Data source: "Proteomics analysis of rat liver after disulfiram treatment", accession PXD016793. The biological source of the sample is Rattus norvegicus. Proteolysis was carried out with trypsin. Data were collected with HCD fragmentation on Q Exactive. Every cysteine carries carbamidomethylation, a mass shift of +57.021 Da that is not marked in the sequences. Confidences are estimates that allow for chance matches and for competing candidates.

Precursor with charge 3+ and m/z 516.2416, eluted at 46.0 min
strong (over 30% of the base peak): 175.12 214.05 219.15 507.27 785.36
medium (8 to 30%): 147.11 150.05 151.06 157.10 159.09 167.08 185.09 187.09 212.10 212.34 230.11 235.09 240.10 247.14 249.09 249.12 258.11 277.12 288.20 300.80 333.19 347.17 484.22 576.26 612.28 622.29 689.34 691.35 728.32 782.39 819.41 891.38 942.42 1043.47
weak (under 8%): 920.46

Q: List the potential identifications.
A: VFEQTCGLQHGDR
Conf.: very strong

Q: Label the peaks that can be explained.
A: {"175.12": "y1", "219.15": "a2", "247.14": "b2", "347.17": "y3", "484.22": "y4", "612.28": "y5", "782.39": "y7", "942.42": "y8", "1043.47": "y9"}

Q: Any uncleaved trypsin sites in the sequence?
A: It has none.

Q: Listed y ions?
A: y1, y3, y4, y5, y7, y8 and y9.

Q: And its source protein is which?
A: medium-chain acyl-CoA ligase (Acsm1, A0A0G2K125), residues 181 to 193 (not unique: other genes encoding it, 1).

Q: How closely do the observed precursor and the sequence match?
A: The error is +2.3 ppm, given a calculated m/z of 516.2404.